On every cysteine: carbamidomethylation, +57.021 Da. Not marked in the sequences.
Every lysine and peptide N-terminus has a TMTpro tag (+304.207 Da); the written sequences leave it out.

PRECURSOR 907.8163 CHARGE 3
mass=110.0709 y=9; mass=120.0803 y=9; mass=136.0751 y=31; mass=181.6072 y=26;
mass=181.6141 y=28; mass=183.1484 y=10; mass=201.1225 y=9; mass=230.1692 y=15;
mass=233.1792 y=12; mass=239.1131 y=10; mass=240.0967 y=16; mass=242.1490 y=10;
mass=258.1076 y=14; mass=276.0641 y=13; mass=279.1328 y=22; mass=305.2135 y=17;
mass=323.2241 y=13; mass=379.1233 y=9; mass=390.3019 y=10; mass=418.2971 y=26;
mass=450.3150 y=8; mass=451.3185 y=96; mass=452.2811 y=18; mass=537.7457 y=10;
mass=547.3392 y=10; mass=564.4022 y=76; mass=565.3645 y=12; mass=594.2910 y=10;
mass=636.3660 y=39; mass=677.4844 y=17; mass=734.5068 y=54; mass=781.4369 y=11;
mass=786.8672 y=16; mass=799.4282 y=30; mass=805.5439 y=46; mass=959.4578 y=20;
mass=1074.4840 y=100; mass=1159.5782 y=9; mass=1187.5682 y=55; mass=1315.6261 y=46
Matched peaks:
- 451.32: y1 +K
- 564.40: y2 +L
- 677.48: y3 +I
- 734.51: y4 +G
- 805.54: y5 +A
- 418.30: b1 +L
- 636.37: b2 +W[+31.9898]
- 799.43: b3 +Y
- 959.46: b4 +C
- 1074.48: b5 +D
- 1187.57: b6 +L
- 1315.63: b7 +Q
- 390.30: a1
- 1159.58: a6
- 240.10: internal-QE-H2O
- 242.15: internal-LQ
- 258.11: internal-QE
- 276.06: internal-CD
- 136.08: imm. Y
- 305.21: whole tag
Putative IDs:
* LW[+31.9898]YCDLQQESSGIAGILK [90%]
Modified residues: dioxidation on W2
Molecular formula: C109[13C]14H195N25[15N]4O37S
Theoretical neutral mass: 2720.4340 Da
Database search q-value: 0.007
Source protein: Prolyl endopeptidase (PREP, P48147)
Protein positions: 261-278
Precursor neutral mass: 2720.427 Da
Stretches of unproven order: Q8-I13

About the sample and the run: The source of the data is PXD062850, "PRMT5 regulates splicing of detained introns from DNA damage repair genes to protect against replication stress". The sample material stems from Homo sapiens. Sample conditions: material: Merkel cell carcinoma cells. The enzyme used for digestion was trypsin. Fragmentation: HCD; instrument: Orbitrap Eclipse.